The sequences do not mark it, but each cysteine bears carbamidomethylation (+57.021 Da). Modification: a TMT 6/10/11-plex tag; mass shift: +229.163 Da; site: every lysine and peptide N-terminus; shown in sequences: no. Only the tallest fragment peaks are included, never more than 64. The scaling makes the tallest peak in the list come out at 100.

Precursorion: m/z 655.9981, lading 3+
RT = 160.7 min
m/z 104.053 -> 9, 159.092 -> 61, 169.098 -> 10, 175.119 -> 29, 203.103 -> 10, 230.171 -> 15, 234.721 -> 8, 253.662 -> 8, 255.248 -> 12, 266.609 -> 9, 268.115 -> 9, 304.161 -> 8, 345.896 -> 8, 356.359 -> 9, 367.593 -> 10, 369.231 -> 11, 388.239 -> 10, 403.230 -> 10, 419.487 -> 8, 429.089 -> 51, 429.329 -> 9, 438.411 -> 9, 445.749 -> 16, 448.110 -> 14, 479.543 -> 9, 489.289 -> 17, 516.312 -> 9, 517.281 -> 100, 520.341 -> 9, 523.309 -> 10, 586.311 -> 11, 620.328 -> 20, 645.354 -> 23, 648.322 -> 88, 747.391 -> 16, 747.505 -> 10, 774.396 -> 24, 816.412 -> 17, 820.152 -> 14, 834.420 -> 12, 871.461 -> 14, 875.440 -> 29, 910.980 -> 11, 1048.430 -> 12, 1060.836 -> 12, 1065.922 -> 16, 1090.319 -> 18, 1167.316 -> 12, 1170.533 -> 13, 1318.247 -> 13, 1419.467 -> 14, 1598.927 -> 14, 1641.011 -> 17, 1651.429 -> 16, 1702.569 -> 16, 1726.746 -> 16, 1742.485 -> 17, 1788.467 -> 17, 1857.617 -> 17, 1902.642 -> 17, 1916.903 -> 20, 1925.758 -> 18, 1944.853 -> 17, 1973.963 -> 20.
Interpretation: SAEMVSAWTEELVER, probability 99%
Mods: only the fixed ones; Elemental formula: C82[13C]4H137N20[15N]O29S; Calculated monoisotopic mass: 1964.9716 Da; Share of listed intensity explained: 44%; Cleavages seen: 12 of 14; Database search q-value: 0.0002; Taxon: Cyprinodon variegatus
Peak labels:
| m/z | ion |
|---|---|
| 517.281 | b3 |
| 648.322 | b4 |
| 159.092 | immonium W |
| 175.119 | y1 |
| 875.440 | y7 |
| 774.396 | y6 |
| 645.354 | y5 |
| 620.328 | a4 |
| 489.289 | a3 |
| 816.412 | b6-18 |
| 747.391 | b5 |
| 230.171 | tag ion |
| 834.420 | b6 |
| 403.230 | y3 |
| 388.239 | b2 |
| 516.312 | y4 |
| 104.053 | immonium M |
| 304.161 | y2 |

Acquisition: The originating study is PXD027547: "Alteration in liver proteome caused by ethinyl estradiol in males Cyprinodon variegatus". The sample was taken from Cyprinodon variegatus. Sample details: run type: fraction series; material: liver; sex: male; TMT mix: 5 ethinyl estradiol 100 ng/L pools and 5 solvent control (DMSO) pools; time: 7 days exposure. Proteolysis: trypsin. Data acquired on LTQ Orbitrap Elite.